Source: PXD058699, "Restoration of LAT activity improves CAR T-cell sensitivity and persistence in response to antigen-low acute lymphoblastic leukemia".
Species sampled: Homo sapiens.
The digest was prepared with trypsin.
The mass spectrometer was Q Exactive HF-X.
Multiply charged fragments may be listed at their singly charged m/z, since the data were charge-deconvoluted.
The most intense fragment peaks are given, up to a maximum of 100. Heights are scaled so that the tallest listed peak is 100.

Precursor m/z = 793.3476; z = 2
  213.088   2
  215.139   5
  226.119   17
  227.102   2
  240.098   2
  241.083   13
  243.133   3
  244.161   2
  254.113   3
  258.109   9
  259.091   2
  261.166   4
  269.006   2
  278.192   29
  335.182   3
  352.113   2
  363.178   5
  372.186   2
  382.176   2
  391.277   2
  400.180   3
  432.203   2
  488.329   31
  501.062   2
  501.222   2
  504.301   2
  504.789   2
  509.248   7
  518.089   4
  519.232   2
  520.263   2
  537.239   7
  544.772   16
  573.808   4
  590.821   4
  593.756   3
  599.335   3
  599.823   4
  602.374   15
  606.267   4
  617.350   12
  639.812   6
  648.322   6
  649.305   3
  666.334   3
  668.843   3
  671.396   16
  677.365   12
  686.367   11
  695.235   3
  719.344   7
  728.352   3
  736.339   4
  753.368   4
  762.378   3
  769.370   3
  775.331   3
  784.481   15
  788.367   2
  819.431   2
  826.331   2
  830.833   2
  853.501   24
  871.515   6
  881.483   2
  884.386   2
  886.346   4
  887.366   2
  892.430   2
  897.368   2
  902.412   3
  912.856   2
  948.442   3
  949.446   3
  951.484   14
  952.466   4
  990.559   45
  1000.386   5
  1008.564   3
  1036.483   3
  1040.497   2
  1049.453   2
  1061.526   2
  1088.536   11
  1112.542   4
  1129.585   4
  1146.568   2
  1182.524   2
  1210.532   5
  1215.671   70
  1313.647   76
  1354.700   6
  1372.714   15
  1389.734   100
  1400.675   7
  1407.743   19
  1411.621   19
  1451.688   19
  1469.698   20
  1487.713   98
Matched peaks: y(2) +PR[Label:13C(6)] (278.19); y(3) +L (391.28); y(4) +P (488.33); y(5) +N (602.37); y(6) +S[Phospho] (769.37); y(8) +S[Phospho]L (1049.45); y(9)++ +H (593.76); y(11) +PQ (1411.62); b(4) (400.18); b(5) +H (537.24); y(2)-NH3 (261.17); y(6)-H3PO4 (671.40); y(7)-H3PO4 (784.48); y(8)-H3PO4 (951.48); y(9)-H3PO4 (1088.54); y(9)-H3PO4++ (544.77); y(11)-H3PO4 (1313.65); y(12)-H3PO4 (1400.68); b(3)-H2O (254.11); b(4)-H2O (382.18); b(5)-H2O (519.23); b(6)-H3PO4 (606.27); b(7)-H3PO4 (719.34); b(8)-H3PO4 (886.35); b(9)-H3PO4 (1000.39); b(11)-H3PO4 (1210.53); a(4) (372.19); a(5) (509.25); int. PQH (363.18)
Best candidate: SSPQHS[Phospho]LS[Phospho]NPLPR[Label:13C(6)], probability 0.99
Modifications: phosphorylation on S6, phosphorylation on S8 and a heavy SILAC label on R13
Precursor mass error: +0.8 ppm
Backbone bonds with an ion: 8 of 12
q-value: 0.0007
Protein match: Serine/threonine-protein kinase tousled-like 2 (TLK2, Q86UE8)
Species: Homo sapiens
Order not shown by the fragments: P3-Q4, S6-L7, P12-R13